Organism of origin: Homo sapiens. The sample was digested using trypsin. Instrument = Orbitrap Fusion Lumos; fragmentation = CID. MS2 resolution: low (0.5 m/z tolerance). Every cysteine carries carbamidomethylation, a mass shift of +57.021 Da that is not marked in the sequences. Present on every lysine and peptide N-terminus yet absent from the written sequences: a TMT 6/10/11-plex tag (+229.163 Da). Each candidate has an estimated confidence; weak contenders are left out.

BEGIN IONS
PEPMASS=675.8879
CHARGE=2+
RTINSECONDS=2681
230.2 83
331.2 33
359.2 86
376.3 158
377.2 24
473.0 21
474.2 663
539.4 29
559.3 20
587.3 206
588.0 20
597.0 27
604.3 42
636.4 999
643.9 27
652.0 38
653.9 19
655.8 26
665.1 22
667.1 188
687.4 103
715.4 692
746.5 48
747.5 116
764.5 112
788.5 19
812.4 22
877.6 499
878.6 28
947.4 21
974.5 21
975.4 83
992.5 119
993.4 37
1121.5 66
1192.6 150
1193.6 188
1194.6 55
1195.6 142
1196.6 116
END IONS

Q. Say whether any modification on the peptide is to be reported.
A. No, there is none to report.

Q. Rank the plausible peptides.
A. EDLQPYK - confident, 99%

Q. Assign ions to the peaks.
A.
- 376.3: y1
- 539.4: y2
- 636.4: y3
- 764.5: y4
- 877.6: y5
- 992.5: y6
- 359.2: b1
- 474.2: b2
- 587.3: b3
- 715.4: b4
- 812.4: b5
- 975.4: b6
- 746.5: y4-18
- 747.5: y4-17
- 974.5: y6-18
- 331.2: a1
- 559.3: a3
- 687.4: a4
- 947.4: a6
- 667.1: precursor-18^2
- 377.2: y1 M+1
- 878.6: y5 M+1
- 993.4: y6 M+1

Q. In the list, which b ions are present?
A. b1, b2, b3, b4, b5 and b6.

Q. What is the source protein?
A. DnaJ homolog subfamily C member 13 (DNAJC13, O75165), residues 1385 to 1391.

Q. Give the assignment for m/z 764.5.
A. The ion observed at m/z 764.5 is y4. It represents the last 4 residues (QPYK), charge 1+.

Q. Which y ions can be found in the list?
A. y1, y2, y3, y4, y5 and y6.